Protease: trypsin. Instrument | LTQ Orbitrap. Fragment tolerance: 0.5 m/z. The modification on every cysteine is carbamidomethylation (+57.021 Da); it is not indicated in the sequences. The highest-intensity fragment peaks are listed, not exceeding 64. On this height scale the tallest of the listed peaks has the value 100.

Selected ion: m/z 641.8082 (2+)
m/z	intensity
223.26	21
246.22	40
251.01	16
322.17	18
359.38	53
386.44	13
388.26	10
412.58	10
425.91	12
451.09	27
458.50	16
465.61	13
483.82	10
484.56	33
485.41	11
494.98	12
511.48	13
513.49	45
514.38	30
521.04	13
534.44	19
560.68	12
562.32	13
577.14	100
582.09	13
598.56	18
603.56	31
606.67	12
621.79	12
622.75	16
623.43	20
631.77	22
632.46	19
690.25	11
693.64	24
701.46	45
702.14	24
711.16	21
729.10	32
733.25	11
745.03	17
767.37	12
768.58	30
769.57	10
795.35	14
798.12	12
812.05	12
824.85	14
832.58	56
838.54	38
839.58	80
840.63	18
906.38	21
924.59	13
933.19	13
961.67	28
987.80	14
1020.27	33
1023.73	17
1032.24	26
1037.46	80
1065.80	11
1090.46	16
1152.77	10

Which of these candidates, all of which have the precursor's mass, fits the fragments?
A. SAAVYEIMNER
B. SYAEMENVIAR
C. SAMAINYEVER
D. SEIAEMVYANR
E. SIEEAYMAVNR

B fits best. b and y ions matched: 2 for A, 16 for B, 2 for C, 2 for D and 5 for E.

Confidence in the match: 99%
Marked peaks: {"b9": 1037.46, "y7": 832.58, "y3": 359.38, "y6": 701.46, "y2": 246.22, "y8": 961.67, "b4": 451.09, "b6": 711.16, "a2": 223.26, "b8-H2O": 906.38, "y10^2+": 598.56, "b3": 322.17, "y4": 458.50, "b10-H2O": 1090.46, "b2": 251.01, "b5": 582.09, "b8": 924.59}